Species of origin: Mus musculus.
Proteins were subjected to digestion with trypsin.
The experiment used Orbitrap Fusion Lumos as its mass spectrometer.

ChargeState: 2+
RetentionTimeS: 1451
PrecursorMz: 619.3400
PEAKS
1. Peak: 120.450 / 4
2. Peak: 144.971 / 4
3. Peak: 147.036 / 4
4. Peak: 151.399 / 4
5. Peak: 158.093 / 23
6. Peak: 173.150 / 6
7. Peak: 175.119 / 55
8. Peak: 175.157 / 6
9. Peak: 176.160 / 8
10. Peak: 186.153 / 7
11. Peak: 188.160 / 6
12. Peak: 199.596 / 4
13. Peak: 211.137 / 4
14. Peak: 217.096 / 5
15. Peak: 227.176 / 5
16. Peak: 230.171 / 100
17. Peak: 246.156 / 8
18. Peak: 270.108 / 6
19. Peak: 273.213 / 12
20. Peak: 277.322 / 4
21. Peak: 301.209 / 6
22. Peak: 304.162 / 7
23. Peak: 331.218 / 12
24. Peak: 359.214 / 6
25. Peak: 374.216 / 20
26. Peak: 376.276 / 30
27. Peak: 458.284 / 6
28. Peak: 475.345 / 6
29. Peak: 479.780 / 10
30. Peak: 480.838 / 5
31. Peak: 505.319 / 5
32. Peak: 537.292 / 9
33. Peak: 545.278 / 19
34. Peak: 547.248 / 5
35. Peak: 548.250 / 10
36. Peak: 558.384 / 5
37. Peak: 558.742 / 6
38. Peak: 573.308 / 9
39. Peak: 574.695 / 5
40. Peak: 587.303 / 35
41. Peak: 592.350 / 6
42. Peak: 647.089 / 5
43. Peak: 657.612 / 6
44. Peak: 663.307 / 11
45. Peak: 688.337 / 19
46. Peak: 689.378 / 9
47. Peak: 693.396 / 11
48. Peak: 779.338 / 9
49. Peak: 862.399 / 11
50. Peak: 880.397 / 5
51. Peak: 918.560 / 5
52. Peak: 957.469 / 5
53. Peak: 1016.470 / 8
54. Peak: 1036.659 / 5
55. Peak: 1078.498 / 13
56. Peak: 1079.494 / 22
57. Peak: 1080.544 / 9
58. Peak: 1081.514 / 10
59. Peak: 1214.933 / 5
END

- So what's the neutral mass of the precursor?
  By the relation M = (m/z − 1.00728) × 2, M is 1236.665 Da.

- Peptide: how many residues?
  7 residues long.

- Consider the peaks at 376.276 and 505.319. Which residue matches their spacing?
  The gap amounts to 129.043; the matching residue is glutamate (E) at residue mass 129.043.

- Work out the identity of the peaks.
  230.171 is cleaved tag | 273.213 is a1 | 301.209 is b1 | 376.276 is y1 | 505.319 is y2 | 545.278 is b3 | 592.350 is y3 | 693.396 is y4 | 862.399 is b6

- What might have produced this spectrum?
  (tmt)-AEDTSEK(tmt) (confidence 95%)

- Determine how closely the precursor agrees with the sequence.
  Error in ppm: +4.1 (calculated m/z 619.3374).

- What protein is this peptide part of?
  Nuclear pore complex protein Nup50 (Nup50, Q9JIH2), residues 243 to 249.

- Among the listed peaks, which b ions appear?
  b1, b3 and b6.